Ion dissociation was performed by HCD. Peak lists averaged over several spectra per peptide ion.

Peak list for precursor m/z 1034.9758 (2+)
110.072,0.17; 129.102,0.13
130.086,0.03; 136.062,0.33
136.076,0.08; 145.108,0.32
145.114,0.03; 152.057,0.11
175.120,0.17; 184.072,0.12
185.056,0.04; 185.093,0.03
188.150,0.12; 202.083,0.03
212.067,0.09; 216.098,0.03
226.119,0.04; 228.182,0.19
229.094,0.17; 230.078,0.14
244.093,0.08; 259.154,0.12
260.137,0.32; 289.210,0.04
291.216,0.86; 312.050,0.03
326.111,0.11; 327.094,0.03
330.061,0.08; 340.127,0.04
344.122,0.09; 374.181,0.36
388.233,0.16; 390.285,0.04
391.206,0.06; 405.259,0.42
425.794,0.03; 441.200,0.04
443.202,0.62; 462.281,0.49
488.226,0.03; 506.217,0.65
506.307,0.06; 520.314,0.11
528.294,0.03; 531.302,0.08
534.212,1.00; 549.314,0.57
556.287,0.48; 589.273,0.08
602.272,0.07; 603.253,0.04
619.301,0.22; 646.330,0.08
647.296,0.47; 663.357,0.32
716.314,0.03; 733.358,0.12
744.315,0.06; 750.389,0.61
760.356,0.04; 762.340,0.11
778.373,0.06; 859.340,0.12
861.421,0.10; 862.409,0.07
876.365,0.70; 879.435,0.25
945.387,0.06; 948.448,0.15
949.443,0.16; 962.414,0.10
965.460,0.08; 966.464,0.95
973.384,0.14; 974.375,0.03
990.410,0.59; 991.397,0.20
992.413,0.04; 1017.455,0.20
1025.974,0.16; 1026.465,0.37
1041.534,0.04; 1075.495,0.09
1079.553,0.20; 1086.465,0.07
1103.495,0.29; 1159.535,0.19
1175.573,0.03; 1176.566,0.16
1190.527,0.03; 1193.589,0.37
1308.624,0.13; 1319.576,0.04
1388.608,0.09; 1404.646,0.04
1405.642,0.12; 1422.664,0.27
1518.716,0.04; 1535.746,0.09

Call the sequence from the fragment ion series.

The neutral mass of the precursor (m/z 1034.9758, 2+) is 2067.937 Da.

Stepping through the y ions from the C-terminus, beginning from water plus a proton (19.018):
y1 291.216: +272.198 = K(+144.10)
y2 405.259: +114.043 = N
y3 462.281: +57.022 = G
y4 549.314: +87.033 = S
y5 663.357: +114.043 = N
y6 750.389: +87.032 = S
y7 879.435: +129.046 = E
y8 966.464: +87.029 = S
y9 1079.553: +113.089 = L/I
y10 1193.589: +114.036 = N
y11 1308.624: +115.035 = D
y12 1422.664: +114.040 = N
y13 1535.746: +113.082 = L/I
The gap from the last y ion to the whole peptide (MH+) is 533.20, which corresponds to an unread stretch

Reading from the N-terminal end, the b series starts at a proton (1.007):
b1 260.137: +259.130 = D with the terminal +144.10
b2 374.181: +114.044 = N
b(n) 534.212: +160.031 = a gap, perhaps C + G
b(n) 647.296: +113.084 = L/I
b(n) 876.365: +229.069 = a gap, perhaps D + N
b(n) 990.410: +114.045 = N
b(n) 1103.495: +113.085 = L/I
b(n) 1190.527: +87.032 = S
b(n) 1319.576: +129.049 = E

Together the steps give [iTRAQ4plex]-DN[160.031 Da]LNDNLSESNSGNK[iTRAQ4plex], with each open stretch written as its mass. L is written for L/I.

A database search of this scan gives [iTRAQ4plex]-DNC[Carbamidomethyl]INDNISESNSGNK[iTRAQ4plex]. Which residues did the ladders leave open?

C[Carbamidomethyl] weighs 160.031, for the gap of 160.031.
The peptide's calculated mass is 2067.937 Da.

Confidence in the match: 99%
Ion assignments:
y1: 291.216
y2: 405.259
y3: 462.281
y4: 549.314
y5: 663.357
y6: 750.389
y7: 879.435
y8: 966.464
y9: 1079.553
y10: 1193.589
y11: 1308.624
y12: 1422.664
y13: 1535.746
b1: 260.137
b2: 374.181
b3: 534.212
b4: 647.296
b6: 876.365
b7: 990.410
b8: 1103.495
b9: 1190.527
b10: 1319.576
y2-17: 388.233
y4-18: 531.302
y5-17: 646.330
y6-17: 733.358
y7-18: 861.421
y7-17: 862.409
y8-18: 948.448
y8-17: 949.443
y10-18: 1175.573
y10-17: 1176.566
y12-18: 1404.646
y12-17: 1405.642
y13-17: 1518.716
b5-17: 744.315
b6-17: 859.340
b7-17: 973.384
b8-17: 1086.465
a3: 506.217
a4: 619.301
a7: 962.414
a8: 1075.495
precursor-18^2: 1025.974
precursor-17^2: 1026.465
int SN-18: 184.072
int SN: 202.083
int ND: 230.078
int NDN: 344.122
tag ion: 145.108
b7-17 M+1: 974.375
b7 M+1: 991.397
b7 M+2: 992.413